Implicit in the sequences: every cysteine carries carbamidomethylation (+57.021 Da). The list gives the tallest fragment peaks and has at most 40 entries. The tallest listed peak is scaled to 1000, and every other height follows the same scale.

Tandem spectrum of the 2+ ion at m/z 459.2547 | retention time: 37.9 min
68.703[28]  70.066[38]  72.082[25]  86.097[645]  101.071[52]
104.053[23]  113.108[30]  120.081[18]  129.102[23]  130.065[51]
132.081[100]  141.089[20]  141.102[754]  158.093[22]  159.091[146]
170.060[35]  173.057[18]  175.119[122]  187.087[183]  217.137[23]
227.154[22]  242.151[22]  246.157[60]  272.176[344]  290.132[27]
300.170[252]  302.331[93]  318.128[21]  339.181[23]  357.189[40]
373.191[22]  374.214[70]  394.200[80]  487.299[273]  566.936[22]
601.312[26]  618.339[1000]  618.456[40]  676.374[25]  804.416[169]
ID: LWMLQAR (near certain, 99%)
Mods: none; Chemical formula: C42H68N12O9S; Calculated monoisotopic mass: 916.4953 Da; Error: -0.5 ppm; Bond coverage: 6 of 6; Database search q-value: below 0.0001
Fragment ions:
mz,ion
618.339,y5+
86.097,immonium L/I
272.176,a2+
487.299,y4+
300.170,b2+
804.416,y6+
159.091,immonium W
175.119,y1+
394.200,y6-NH3++
374.214,y3+
246.157,y2+
101.071,immonium Q
357.189,y3-NH3+
290.132,WM-CO internal
601.312,y5-NH3+
104.053,immonium M
242.151,LQ internal
158.093,y1-NH3+
373.191,MLQ internal
318.128,WM internal

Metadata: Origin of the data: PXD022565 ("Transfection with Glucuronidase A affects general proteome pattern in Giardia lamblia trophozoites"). The sample material stems from Giardia duodenalis assemblage B. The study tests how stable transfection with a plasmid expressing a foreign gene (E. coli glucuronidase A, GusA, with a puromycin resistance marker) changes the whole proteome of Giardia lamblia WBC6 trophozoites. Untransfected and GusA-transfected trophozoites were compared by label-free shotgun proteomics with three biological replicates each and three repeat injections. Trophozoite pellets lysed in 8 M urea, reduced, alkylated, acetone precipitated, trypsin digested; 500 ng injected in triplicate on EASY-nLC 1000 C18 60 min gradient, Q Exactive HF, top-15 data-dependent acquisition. Conditions of this sample: strain: WBC6; material: trophozoites; genotype: wild type (untransfected); medium: modified TYI-S-33. Protease: trypsin. Setup: Q Exactive HF, HCD.